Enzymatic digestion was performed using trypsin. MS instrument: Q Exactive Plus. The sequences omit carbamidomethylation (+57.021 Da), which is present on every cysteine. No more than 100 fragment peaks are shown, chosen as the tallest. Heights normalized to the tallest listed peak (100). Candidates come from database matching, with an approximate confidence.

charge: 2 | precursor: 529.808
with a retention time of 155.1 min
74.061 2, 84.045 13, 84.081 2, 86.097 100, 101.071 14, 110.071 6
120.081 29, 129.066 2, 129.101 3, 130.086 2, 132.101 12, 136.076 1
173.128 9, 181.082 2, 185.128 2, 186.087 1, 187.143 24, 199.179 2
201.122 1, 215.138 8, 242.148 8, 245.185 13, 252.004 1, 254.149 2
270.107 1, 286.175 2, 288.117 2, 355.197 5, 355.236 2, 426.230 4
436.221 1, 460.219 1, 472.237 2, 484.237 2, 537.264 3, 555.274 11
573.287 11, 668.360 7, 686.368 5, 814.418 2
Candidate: TLAESALQLL, very high
Elemental formula: C47H83N11O16
Theoretical neutral mass: 1057.6019 Da
Bond coverage: 6 of 9
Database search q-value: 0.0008
Specificity: one end was not made by the enzyme
Residues the ladder does not order: T1-L2, E4-A6
Peak assignments: 74.061 a1, 84.045 imm E-H2O, 86.097 imm L/I, 101.071 imm Q, 132.101 y1, 185.128 int LA, 187.143 a2, 215.138 b2, 242.148 int LQ, 245.185 y2, 270.107 int AES-H2O, 286.175 b3, 288.117 int AES, 355.236 y3-H2O, 484.237 b5-H2O, 555.274 b6-H2O, 573.287 b6, 668.360 b7-H2O, 686.368 b7